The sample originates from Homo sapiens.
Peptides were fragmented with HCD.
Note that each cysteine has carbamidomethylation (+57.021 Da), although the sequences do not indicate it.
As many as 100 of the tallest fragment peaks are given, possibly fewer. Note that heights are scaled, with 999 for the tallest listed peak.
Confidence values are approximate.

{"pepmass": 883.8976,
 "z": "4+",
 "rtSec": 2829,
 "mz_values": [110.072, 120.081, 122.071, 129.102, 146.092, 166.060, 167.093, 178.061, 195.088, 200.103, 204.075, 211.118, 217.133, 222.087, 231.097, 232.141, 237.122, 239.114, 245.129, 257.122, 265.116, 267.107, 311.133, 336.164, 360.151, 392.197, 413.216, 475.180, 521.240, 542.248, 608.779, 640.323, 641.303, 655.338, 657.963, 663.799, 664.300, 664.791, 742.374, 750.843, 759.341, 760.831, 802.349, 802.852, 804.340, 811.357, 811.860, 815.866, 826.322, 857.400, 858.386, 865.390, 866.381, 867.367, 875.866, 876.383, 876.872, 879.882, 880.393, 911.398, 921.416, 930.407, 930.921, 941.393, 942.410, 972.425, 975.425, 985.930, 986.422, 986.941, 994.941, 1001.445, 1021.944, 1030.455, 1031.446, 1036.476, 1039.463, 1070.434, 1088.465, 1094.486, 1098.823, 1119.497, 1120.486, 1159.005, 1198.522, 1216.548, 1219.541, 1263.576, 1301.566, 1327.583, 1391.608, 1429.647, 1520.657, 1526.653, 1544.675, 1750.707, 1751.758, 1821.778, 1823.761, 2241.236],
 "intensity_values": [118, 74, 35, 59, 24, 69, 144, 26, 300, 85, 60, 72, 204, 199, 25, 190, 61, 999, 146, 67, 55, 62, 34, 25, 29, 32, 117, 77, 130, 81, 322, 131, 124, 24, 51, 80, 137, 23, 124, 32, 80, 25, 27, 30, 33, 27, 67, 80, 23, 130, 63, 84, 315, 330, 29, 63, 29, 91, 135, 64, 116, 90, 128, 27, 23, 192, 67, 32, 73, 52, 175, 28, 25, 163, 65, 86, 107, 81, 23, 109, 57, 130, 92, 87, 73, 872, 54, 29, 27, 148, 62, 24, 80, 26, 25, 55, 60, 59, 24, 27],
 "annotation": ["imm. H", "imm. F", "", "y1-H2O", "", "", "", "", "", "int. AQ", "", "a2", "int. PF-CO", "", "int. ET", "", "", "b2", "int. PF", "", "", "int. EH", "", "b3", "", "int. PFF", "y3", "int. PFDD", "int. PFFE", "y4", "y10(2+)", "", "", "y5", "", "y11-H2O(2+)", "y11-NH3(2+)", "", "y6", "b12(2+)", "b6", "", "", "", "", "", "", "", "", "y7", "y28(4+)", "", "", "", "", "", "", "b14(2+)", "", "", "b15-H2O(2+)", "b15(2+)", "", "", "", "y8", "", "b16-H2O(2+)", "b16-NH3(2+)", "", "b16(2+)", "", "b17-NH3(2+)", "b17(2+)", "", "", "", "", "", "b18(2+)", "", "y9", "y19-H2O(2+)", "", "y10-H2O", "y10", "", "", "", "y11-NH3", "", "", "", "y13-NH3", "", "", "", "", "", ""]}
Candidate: THPFFEPFRDPEEETEAQQPFDDSLEHEK at M+1, highly likely
Mods: none
Formula: C157H219N39O55
Calculated mass: 3530.5539 Da
Bonds covered: 18 of 28
Protein match: Mitogen-activated protein kinase 13 (MAPK13, O15264)
Measured neutral mass: 3531.561 Da (M+1 peak)